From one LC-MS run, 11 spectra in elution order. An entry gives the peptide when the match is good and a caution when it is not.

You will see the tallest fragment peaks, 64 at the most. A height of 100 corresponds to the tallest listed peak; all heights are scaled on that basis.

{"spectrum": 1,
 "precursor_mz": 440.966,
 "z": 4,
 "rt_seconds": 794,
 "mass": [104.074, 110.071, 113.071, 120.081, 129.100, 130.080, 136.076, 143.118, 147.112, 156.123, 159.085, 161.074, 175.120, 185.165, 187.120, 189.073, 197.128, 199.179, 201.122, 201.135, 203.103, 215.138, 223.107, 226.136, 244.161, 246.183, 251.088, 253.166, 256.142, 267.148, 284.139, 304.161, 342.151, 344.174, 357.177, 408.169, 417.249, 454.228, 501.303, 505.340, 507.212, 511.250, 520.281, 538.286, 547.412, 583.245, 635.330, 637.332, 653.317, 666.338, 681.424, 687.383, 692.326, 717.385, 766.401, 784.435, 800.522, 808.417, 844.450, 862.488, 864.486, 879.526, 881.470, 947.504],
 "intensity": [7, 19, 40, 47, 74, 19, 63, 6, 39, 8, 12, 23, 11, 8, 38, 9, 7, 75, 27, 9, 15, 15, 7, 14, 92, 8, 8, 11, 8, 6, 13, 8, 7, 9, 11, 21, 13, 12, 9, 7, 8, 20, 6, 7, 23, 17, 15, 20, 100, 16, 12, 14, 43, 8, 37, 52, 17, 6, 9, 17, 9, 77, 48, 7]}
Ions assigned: 147.112 y1, 501.303 y4, 687.383 y5, 784.435 y6, 947.504 y7, 342.151 b3, 110.071 imm H, 120.081 imm F, 136.076 imm Y
Call: GHFTNQEYPWEKPK, probability 85%

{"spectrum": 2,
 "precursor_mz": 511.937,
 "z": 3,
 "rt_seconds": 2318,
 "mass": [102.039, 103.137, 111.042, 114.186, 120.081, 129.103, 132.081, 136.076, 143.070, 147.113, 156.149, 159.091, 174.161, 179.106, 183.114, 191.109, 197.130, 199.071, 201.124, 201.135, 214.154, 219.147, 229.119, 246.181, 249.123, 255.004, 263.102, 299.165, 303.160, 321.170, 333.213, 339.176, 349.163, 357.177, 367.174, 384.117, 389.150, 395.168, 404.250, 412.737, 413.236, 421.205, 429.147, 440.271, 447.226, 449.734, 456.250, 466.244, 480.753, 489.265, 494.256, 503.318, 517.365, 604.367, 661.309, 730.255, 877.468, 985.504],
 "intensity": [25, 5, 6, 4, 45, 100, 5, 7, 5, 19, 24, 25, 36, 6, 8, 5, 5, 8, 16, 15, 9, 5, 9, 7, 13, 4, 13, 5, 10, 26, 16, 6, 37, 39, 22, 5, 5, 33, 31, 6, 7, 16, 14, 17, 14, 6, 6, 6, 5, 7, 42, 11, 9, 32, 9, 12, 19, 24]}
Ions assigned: 147.113 y1, 246.181 y2, 333.213 y3, 404.250 y4, 503.318 y5, 604.367 y6, 877.468 y9, 229.119 b2, 357.177 b3, 129.103 y1-H2O, 201.124 a2, 159.091 imm W
Call: LDQIWGSETVASVK at M+1, probability 99%

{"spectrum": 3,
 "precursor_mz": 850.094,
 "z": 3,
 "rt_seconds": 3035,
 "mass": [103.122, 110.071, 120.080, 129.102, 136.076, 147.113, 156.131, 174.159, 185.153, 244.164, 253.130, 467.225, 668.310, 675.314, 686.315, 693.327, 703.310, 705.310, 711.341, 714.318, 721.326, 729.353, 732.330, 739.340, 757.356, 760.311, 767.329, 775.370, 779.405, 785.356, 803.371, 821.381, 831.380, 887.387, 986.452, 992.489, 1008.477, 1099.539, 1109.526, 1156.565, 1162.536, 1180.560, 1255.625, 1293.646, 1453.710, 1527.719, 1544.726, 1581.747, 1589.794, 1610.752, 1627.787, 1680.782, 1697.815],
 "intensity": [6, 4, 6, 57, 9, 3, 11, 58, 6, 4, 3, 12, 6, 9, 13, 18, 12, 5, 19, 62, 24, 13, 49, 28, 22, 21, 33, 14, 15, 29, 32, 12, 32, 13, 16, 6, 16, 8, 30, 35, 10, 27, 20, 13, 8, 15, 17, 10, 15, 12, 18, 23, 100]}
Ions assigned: 467.225 y3, 779.405 y6, 1008.477 y8, 1109.526 y9, 1180.560 y10, 1293.646 y11, 887.387 b8, 986.452 b9, 1099.539 b10, 1156.565 b11, 1255.625 b12, 1162.536 y10-H2O, 110.071 imm H, 136.076 imm Y
Call: YIN[Deamidated]GHSDVVLGVLATNDQAIYER, probability 80%

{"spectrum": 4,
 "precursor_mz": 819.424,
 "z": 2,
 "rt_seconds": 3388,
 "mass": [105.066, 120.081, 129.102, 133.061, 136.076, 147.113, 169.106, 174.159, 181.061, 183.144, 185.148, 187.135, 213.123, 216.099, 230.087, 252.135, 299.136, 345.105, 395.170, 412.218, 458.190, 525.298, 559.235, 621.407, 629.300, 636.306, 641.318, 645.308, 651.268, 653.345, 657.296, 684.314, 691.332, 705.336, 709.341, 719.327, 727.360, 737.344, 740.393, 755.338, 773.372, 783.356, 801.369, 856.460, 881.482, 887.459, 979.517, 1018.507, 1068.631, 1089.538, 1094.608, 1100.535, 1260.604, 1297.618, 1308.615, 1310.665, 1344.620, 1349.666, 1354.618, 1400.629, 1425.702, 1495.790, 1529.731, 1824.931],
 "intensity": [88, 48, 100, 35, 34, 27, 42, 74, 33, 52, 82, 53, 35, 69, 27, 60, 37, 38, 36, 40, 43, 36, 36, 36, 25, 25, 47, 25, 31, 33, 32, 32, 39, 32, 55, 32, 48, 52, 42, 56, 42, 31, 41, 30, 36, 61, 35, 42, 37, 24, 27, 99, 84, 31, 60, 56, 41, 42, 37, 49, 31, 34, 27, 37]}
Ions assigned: 147.113 y1, 856.460 y7, 1100.535 y9, 1310.665 y11, 1425.702 y12, 653.345 b6, 129.102 y1-H2O, 120.081 imm F, 136.076 imm Y
Call: LVDPIDEYAFSQLK, probability 85%

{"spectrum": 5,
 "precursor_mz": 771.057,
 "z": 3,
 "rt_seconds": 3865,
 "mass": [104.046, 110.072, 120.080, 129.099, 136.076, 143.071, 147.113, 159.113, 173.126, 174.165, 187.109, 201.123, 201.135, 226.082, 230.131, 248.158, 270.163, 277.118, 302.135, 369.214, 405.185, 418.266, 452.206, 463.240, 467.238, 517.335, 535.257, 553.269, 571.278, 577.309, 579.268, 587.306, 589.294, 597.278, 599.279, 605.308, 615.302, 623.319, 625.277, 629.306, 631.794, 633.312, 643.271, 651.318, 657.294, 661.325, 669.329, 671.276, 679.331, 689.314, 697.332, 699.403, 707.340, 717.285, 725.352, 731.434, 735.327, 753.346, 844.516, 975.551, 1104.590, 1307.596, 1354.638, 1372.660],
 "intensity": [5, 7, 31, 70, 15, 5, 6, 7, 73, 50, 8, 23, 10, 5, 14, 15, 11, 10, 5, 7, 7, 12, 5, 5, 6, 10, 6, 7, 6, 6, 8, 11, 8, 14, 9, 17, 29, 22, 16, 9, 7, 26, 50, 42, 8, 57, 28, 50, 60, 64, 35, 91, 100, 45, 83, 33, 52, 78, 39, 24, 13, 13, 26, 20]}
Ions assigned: 147.113 y1, 248.158 y2, 418.266 y4, 517.335 y5, 731.434 y7, 844.516 y8, 975.551 y9, 1104.590 y10, 201.123 b2, 589.294 b6, 369.214 b4-H2O, 571.278 b6-H2O, 173.126 a2, 120.080 imm F
Call: TVSVDSVFEQNEMIDVVAVTK at M+1, probability 98%

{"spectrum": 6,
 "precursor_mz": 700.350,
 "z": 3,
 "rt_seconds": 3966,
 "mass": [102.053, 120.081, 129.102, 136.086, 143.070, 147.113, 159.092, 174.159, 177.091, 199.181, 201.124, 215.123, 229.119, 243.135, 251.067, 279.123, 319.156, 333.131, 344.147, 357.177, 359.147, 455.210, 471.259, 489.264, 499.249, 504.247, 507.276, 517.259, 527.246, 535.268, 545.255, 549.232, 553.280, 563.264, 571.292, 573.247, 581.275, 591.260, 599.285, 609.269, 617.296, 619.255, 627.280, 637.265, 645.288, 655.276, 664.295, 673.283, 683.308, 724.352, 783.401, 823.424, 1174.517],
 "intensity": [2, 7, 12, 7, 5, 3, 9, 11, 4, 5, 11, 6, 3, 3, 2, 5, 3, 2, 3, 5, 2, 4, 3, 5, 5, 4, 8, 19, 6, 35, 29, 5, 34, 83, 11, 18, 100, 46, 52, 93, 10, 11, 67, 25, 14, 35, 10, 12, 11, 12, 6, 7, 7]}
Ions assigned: 147.113 y1, 724.352 y6, 823.424 y7, 229.119 b2, 357.177 b3, 504.247 b4, 129.102 y1-H2O, 201.124 a2, 120.081 imm F
Call: DIQFVEDN[Deamidated]SLLVSEIM[Oxidation]TK at M+1, probability 40% / DIQFVEDNSLLVSEIM[Oxidation]TK at M+2, probability 35%
Either deamidation, or the instrument picked a heavier isotope.

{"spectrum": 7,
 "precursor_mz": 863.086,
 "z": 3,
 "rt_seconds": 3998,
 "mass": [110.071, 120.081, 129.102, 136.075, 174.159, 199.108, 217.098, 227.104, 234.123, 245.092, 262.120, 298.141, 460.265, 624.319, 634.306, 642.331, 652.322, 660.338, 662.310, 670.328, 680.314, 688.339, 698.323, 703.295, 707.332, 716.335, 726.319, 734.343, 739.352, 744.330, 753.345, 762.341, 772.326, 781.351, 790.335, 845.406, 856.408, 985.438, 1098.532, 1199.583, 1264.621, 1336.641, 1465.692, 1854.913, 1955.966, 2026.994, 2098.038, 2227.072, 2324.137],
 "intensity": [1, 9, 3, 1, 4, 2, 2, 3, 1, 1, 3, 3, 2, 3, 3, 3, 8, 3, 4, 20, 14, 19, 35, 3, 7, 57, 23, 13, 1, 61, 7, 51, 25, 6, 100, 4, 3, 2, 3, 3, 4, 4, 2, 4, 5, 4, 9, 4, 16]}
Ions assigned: 460.265 y3, 856.408 y7, 1098.532 y9, 1199.583 y10, 1336.641 y11, 1465.692 y12, 1854.913 y15, 1955.966 y16, 2026.994 y17, 2098.038 y18, 2227.072 y19, 2324.137 y20, 262.120 b2, 245.092 b2-NH3, 234.123 a2, 110.071 imm H, 120.081 imm F, 136.075 imm Y
Call: FNPEAATYLLEHTLEGHSDWVR at M+2, probability 90%

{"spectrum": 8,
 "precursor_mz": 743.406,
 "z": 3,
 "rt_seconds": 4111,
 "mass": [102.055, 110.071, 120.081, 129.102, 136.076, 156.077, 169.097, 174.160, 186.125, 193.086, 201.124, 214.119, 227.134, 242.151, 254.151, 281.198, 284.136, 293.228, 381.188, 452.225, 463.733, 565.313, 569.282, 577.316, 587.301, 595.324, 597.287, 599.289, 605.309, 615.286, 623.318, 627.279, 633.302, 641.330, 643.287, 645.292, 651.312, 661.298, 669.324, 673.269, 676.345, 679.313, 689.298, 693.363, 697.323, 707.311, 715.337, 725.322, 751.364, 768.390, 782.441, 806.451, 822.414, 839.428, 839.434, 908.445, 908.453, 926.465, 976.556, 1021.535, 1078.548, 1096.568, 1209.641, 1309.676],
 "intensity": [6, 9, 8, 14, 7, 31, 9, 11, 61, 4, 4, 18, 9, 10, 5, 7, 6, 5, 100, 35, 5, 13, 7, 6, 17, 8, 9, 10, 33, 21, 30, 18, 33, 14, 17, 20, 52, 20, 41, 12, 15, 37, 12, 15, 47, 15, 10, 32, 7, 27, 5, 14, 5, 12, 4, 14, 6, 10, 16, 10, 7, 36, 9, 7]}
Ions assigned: 156.077 y1, 284.136 y3, 381.188 y4, 452.225 y5, 565.313 y6, 693.363 y7, 806.451 y8, 976.556 y10, 214.119 b2, 768.390 b8, 1309.676 b14, 676.345 y7-NH3, 751.364 b8-NH3, 186.125 a2, 254.151 int(VPG), 102.055 imm E, 110.071 imm H
Call: NVPGVETANVASLGLLQLAPGAH, probability 99%

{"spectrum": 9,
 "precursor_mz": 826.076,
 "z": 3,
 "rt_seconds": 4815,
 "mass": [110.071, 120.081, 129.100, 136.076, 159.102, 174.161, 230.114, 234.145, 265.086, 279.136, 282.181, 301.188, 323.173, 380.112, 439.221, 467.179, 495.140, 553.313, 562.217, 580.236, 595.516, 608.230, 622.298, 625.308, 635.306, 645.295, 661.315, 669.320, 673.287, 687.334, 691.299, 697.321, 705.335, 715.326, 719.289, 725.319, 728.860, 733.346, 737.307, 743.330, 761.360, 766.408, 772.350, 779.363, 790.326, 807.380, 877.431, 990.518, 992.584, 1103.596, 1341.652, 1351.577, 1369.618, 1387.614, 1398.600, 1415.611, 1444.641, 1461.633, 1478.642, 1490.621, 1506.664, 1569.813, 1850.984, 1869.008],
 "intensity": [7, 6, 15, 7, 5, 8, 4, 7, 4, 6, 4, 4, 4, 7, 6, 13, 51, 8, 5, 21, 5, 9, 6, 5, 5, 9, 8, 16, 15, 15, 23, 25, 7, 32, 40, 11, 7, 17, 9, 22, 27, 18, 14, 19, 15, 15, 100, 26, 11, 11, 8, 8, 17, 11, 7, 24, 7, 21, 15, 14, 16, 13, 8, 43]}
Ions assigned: 234.145 y2, 622.298 y6, 877.431 y9, 439.221 y9 2+, 990.518 y10, 1103.596 y11, 728.860 y14 2+, 1569.813 y15, 1869.008 y18, 265.086 b2, 380.112 b3, 495.140 b4, 608.230 b5, 1850.984 y18-H2O, 790.326 b7-H2O, 110.071 imm H
Call: IC[Trioxidation]DDILSVLDTHLIPSATTGESK, probability 90%

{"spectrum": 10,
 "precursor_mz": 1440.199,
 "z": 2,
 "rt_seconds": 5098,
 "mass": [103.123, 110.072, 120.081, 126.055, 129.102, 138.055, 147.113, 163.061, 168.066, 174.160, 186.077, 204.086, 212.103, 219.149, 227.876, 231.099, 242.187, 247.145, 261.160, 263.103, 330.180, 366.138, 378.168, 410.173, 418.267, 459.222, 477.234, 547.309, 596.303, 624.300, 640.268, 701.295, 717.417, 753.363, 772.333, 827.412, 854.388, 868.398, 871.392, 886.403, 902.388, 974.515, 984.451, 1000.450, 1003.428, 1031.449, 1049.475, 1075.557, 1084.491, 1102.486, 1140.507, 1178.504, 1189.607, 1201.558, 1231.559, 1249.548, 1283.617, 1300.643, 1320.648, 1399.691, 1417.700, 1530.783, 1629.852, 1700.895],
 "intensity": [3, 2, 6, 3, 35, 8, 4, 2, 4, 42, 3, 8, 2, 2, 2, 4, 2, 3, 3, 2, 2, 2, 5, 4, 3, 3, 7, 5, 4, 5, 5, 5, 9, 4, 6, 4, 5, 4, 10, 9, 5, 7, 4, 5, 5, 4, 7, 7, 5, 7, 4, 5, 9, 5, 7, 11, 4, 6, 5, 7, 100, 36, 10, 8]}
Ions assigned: 147.113 y1, 418.267 y4, 547.309 y5, 717.417 y7, 974.515 y10, 1075.557 y11, 1189.607 y12, 1320.648 y13, 1417.700 y14, 1530.783 y15, 1629.852 y16, 1700.895 y17, 247.145 b2, 477.234 b4, 624.300 b5, 886.403 b7, 1178.504 b9, 1249.548 b10, 129.102 y1-H2O, 242.187 y2-H2O, 1399.691 y14-H2O, 330.180 b3-H2O, 459.222 b4-H2O, 753.363 b6-H2O, 1031.449 b8-H2O, 219.149 a2, 231.099 int(TE), 263.103 int(FD), 378.168 int(TEF), 410.173 int(FFD), 120.081 imm F
Call: FVTEFFDYEAVLPMNTGAEAVESALK at M+1, probability 99%

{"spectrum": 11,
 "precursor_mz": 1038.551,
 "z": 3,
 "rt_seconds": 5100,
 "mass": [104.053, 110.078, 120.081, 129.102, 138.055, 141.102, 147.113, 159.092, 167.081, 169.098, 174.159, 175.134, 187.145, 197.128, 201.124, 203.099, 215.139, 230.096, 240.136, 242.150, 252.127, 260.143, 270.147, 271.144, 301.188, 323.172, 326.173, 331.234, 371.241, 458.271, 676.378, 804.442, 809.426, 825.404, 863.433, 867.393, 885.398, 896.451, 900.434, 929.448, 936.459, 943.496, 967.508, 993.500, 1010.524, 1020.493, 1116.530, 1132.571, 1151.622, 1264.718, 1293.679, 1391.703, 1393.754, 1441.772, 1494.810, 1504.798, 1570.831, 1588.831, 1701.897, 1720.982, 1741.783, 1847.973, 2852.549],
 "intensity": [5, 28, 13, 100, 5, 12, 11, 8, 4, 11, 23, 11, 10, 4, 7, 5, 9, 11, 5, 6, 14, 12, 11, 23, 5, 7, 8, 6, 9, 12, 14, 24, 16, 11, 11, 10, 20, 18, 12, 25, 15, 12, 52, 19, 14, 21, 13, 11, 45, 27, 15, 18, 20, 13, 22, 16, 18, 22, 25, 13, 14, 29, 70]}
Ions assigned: 371.241 y3, 458.271 y4, 676.378 y6, 804.442 y7, 967.508 y8, 1151.622 y10, 1264.718 y11, 1393.754 y12, 1494.810 y13, 1720.982 y15, 2852.549 y25, 260.143 b2, 1391.703 b12, 1504.798 b13, 809.426 b14 2+, 1847.973 b16, 1701.897 b15-NH3, 187.145 int(LT-CO), 197.128 int(PV), 215.139 int(LT), 326.173 int(PEV), 104.053 imm M, 120.081 imm F
Call: MKPEVEQELAHVLLTELLAYQFASPVR at M+2, probability 90%

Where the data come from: Proteolysis was carried out with trypsin.